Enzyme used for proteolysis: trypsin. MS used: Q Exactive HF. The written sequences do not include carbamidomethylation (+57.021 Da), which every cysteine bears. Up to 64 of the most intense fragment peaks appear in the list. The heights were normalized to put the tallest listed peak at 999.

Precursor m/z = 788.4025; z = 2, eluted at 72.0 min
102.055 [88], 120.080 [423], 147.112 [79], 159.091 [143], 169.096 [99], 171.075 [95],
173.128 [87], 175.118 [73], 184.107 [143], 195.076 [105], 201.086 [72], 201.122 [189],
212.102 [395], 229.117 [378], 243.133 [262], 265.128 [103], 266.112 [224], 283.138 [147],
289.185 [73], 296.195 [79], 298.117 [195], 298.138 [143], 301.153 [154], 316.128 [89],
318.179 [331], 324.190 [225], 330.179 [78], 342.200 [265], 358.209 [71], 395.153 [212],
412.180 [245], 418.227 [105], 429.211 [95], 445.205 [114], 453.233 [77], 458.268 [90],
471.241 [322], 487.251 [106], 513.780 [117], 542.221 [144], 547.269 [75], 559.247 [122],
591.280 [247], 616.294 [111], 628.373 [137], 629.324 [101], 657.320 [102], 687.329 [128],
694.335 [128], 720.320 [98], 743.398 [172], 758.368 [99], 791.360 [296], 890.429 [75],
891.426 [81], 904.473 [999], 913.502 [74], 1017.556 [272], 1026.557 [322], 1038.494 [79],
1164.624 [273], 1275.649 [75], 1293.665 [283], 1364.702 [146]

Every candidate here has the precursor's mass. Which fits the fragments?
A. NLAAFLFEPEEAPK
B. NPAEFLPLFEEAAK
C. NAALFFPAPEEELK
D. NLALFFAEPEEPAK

B. The b and y ion matches total 1 for A, 14 for B, 1 for C and 1 for D.

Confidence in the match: 0.99
Peak identities: {"904.473": "y8", "120.080": "Imm-F", "212.102": "b2", "1293.665": "y11", "1164.624": "y10", "1017.556": "y9", "412.180": "b4", "266.112": "b3-17", "395.153": "b4-17", "201.122": "y2-17", "283.138": "b3", "1364.702": "y12", "542.221": "b5-17", "184.107": "a2", "298.138": "internal PAE", "687.329": "internal PLFEEA", "694.335": "y6", "559.247": "b5", "445.205": "internal PAEF", "616.294": "internal PLFEE", "487.251": "internal EFLP", "418.227": "y4", "195.076": "b2-17", "265.128": "b3-18", "169.096": "internal PA", "102.055": "Imm-E", "147.112": "y1", "1275.649": "y11-18", "547.269": "y5", "289.185": "y3", "201.086": "internal AE", "358.209": "internal FLP"}